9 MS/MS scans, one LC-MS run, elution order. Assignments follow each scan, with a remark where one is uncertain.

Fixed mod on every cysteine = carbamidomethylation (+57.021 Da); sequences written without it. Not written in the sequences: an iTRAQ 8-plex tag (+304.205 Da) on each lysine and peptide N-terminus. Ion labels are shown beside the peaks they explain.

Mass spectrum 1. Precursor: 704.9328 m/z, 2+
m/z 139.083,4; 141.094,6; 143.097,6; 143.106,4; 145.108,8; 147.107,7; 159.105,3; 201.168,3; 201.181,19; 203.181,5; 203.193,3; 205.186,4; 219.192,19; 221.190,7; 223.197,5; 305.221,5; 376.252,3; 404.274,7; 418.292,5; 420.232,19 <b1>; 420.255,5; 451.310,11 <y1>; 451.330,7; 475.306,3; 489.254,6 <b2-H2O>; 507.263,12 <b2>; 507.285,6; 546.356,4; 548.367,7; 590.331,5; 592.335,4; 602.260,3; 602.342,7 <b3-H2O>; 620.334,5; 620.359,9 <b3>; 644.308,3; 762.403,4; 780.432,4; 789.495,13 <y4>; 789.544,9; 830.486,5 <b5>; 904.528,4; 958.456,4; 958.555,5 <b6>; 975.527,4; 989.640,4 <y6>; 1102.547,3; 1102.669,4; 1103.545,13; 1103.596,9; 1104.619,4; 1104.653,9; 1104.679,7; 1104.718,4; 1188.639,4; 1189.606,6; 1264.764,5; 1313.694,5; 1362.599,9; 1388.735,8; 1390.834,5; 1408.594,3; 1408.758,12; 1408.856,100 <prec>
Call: DSLPIQK
Match confidence: 0.50
Close rivals: DSIPIQK (confidence 0.50)
Mass alone cannot separate the I and L versions.

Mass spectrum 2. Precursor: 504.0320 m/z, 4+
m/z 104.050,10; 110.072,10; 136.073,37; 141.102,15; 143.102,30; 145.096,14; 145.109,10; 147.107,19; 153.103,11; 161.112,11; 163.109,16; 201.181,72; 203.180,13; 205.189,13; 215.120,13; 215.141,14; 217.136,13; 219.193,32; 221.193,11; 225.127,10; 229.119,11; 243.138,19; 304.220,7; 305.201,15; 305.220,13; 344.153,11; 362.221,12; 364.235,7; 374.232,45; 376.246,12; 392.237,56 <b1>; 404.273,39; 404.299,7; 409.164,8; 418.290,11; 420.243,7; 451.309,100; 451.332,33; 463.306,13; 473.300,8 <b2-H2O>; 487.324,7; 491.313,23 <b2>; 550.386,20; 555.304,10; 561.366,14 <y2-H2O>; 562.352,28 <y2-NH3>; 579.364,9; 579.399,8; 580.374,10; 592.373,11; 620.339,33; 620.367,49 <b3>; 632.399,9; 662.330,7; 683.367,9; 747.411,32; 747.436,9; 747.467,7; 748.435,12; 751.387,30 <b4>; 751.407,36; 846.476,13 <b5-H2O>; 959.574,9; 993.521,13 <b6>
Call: SVEMLELDNVQK
Match confidence: 0.90
Close rivals: none found

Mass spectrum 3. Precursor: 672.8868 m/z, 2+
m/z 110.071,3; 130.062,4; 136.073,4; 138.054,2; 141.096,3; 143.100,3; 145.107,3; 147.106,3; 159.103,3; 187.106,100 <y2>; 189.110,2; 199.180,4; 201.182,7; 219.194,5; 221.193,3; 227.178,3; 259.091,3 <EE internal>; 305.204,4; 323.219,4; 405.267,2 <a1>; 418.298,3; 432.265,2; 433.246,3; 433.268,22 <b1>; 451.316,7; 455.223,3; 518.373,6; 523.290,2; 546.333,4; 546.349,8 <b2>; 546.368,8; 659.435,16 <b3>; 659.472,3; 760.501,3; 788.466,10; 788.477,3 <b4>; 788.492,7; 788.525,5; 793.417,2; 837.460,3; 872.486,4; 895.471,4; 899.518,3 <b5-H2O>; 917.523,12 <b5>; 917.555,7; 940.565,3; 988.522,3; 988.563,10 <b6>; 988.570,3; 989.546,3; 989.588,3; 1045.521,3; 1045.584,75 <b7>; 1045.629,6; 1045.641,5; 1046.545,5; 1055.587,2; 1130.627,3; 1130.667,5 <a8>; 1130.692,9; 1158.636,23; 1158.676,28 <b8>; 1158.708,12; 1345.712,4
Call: QLLEEAGLPA
Match confidence: 0.99
Close rivals: none found

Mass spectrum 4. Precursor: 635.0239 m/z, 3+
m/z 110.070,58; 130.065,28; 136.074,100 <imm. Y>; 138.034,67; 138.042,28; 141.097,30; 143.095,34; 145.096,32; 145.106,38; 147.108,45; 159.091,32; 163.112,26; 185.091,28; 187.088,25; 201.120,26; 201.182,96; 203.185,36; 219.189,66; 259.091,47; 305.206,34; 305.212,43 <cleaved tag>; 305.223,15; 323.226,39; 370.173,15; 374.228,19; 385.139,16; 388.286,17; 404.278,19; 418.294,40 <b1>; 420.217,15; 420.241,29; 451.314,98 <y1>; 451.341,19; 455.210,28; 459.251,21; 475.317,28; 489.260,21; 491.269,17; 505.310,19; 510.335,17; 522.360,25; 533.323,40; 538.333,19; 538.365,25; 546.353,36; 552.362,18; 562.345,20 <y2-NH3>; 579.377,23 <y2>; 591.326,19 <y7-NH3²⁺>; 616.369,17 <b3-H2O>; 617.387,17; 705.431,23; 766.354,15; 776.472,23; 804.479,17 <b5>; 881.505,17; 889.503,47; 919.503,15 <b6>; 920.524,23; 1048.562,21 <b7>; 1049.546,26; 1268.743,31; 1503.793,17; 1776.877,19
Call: LESAVDEYIQK
Match confidence: 0.99
Close rivals: none found

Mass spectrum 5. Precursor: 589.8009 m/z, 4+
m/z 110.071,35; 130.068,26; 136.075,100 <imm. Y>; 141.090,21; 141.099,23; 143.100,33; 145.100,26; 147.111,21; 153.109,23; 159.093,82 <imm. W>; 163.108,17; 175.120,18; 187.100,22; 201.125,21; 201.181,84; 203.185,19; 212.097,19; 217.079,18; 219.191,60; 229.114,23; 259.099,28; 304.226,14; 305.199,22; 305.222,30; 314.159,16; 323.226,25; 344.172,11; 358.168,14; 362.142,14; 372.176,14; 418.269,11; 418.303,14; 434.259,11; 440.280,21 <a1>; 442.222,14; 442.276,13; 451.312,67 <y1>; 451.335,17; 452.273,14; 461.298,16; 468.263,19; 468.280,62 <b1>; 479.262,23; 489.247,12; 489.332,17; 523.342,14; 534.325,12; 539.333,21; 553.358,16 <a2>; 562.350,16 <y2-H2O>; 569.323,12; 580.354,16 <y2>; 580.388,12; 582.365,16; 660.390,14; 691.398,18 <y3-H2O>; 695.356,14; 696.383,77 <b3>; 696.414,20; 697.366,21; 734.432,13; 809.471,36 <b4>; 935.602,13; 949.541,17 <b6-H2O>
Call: YLDLGTYSEWDEEK
Match confidence: 0.90
Close rivals: none found

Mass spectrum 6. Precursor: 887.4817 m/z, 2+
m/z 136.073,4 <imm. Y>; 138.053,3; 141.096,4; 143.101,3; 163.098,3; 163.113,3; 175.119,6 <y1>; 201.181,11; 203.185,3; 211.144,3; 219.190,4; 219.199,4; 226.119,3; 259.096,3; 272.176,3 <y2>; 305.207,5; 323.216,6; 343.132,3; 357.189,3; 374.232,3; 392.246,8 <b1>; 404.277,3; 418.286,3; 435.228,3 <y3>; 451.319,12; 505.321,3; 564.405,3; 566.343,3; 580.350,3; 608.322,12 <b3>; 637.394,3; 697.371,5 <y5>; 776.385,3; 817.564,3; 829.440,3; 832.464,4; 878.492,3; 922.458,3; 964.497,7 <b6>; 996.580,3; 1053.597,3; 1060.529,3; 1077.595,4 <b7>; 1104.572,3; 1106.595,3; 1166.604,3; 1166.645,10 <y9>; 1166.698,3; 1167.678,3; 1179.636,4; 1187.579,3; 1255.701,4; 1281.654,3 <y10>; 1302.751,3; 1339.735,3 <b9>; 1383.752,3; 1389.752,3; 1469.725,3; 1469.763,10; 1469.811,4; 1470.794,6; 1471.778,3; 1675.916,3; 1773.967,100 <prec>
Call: STDLGWLYVYPR
Match confidence: 0.99
Close rivals: none found

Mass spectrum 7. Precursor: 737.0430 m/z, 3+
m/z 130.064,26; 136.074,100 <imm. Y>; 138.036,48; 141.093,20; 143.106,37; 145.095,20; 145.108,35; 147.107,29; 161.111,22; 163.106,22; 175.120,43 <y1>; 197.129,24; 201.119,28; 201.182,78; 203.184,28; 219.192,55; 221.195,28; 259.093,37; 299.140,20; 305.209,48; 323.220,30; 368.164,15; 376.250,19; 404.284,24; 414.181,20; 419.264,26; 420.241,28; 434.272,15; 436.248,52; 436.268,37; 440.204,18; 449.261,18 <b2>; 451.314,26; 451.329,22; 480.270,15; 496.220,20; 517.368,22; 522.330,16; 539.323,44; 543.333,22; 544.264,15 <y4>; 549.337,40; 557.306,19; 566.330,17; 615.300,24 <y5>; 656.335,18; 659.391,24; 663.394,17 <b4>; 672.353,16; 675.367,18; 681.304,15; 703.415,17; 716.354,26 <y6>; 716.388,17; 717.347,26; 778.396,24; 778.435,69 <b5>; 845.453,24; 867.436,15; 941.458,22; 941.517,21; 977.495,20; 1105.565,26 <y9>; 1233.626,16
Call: SGTIDYYEFITATMHR
Match confidence: 0.90
Close rivals: none found

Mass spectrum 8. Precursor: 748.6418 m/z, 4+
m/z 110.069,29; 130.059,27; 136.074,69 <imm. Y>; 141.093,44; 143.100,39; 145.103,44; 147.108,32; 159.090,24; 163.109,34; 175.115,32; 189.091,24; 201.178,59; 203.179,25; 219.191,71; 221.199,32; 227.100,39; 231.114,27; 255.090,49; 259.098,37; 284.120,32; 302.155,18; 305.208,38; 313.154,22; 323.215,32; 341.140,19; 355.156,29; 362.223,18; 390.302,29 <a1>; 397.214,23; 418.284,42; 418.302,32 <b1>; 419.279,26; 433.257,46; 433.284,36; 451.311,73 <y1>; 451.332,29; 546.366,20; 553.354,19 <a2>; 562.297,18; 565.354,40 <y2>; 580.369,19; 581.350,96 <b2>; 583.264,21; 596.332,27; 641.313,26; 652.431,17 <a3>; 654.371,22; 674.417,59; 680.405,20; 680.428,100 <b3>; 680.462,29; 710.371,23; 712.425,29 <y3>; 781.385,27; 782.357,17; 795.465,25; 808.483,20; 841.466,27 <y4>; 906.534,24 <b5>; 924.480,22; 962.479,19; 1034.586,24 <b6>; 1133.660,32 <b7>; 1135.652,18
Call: LYVPEQVFGPELSEEEEFNK
Match confidence: 0.99
Close rivals: none found

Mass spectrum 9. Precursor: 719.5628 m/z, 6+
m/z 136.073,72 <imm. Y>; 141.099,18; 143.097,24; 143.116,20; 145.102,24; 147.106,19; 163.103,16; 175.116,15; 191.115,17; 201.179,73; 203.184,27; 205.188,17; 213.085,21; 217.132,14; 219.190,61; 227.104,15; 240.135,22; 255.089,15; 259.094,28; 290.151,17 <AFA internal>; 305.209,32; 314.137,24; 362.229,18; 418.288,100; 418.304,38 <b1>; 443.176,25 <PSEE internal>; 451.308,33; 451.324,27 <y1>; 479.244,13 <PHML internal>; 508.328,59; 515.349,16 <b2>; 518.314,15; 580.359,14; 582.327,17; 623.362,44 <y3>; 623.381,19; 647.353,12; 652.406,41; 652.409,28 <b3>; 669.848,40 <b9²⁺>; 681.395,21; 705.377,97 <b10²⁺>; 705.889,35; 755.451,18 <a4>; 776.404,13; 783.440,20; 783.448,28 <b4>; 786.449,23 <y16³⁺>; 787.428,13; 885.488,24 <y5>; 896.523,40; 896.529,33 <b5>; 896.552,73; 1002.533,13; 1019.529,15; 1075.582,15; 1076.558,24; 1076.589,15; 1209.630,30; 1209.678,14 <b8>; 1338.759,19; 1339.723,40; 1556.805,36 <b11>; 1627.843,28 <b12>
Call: LPHMLPSEEAFAAAVSALGIENKDDLVVYDGK
Match confidence: 0.90
Close rivals: none found

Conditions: The sample analysed here came from Arachis hypogaea. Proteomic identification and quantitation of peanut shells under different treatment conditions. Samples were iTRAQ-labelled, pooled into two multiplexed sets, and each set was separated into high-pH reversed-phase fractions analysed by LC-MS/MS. Conditions of this sample: run type: fraction series; material: shell; extract: high-pH reversed-phase peptide fraction; itraq channels: mixed treatment conditions. Peptides were produced with trypsin as the protease. Run on TripleTOF 5600.